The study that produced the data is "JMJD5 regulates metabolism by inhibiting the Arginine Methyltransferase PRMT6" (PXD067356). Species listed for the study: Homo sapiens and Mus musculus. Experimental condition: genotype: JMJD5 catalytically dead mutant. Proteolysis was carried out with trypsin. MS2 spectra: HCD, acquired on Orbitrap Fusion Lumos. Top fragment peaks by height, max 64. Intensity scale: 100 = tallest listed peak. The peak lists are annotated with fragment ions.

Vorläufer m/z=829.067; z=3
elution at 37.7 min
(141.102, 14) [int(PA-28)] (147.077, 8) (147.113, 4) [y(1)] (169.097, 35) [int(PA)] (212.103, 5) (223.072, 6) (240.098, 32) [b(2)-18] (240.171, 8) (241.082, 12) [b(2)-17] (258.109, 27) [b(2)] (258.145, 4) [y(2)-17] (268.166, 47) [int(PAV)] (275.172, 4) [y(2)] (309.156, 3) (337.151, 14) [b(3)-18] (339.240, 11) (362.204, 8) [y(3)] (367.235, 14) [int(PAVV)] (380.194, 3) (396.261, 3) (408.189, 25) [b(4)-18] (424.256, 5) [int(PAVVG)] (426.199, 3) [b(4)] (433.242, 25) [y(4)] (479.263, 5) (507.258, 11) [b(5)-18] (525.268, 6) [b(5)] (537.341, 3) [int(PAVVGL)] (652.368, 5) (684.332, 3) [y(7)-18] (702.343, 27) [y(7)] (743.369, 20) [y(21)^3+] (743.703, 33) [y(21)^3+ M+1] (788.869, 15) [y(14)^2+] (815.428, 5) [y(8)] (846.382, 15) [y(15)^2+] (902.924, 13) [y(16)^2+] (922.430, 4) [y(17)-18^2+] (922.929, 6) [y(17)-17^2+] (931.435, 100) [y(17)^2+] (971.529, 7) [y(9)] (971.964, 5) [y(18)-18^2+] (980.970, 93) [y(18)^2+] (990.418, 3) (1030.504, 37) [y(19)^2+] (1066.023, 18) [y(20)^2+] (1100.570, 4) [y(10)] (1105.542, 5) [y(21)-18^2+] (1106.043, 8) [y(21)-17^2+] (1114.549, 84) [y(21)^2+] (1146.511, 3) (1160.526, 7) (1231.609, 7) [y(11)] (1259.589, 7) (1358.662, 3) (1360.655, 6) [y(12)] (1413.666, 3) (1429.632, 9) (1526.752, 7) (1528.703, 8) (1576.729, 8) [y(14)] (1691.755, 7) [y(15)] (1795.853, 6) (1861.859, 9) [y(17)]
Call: EQPAVVGLDSEEMERLPGDASQK, probability 99%
Formula: C103H169N29O40S | Share of listed intensity explained: 88% | From protein: mRNA-decapping enzyme 1A (DCP1A, Q9NPI6) | Protein's organism: Homo sapiens | Neutral mass: 2484.179 Da | Stretches of unproven order: E1-Q2, S10-E11, P17-D19